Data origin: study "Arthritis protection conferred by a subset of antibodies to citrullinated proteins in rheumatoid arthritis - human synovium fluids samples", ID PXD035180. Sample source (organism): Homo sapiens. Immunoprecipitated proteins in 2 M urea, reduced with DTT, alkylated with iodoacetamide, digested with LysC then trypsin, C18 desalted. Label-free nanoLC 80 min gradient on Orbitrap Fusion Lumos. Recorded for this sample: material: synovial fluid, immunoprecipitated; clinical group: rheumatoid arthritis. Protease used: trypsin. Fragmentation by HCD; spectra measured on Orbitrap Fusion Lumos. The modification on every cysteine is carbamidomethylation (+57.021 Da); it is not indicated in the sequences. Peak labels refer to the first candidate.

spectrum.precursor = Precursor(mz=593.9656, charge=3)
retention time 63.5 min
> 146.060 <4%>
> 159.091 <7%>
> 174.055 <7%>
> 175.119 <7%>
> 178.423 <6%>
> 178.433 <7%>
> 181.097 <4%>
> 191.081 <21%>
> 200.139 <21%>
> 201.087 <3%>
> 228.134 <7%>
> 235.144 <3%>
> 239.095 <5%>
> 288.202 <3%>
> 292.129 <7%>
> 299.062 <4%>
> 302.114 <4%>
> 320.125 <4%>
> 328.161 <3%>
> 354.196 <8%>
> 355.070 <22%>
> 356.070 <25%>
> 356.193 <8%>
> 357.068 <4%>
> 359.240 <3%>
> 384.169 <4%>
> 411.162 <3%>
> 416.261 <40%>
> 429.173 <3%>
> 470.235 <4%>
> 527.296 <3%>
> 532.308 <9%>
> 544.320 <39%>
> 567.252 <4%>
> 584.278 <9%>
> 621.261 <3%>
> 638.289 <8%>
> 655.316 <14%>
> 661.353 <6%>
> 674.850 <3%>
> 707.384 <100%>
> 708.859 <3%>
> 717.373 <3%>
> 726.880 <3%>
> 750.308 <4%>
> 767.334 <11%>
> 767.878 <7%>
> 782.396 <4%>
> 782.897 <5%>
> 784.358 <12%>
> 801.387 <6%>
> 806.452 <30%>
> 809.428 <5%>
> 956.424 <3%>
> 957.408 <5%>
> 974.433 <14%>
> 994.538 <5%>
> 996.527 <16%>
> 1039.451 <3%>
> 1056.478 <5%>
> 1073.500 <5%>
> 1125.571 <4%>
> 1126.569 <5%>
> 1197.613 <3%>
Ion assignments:
ion	m/z
y6	707.38
y4	416.26
y5	544.32
y7	806.45
a2	200.14
y8	996.53
b8	974.43
b6	655.32
b7	784.36
b7-NH3	767.33
b5	584.28
b6-NH3	638.29
b3	356.19
y6 2+	354.20
b2	228.13
W immonium	159.09
y1	175.12
int YQ	292.13
y13-H2O 2+	767.88
b8-NH3	957.41
b9-NH3	1056.48
b9	1073.50
y9 iso1	1126.57
y9	1125.57
b4	470.24
int EW(kyn)-H2O	302.11
int EW(kyn)	320.13
b5-NH3	567.25
y3	359.24
y5-NH3	527.30
b8-H2O	956.42
int NNAE	429.17
y2	288.20
int AE	201.09
Peptide: NLQNNAEW(kyn)VYQGAIR
Assignment confidence: probable, 90%
Modified residues: oxidation to kynurenine on W8 | Molecular formula: C77H118N24O25 | Theoretical neutral mass: 1778.8700 Da | Cleavages seen: 13 of 14 | Protein match: Apolipoprotein B-100 (APOB, P04114) | Precursor neutral mass: 1778.875 Da | Order taken from the database: N1-L2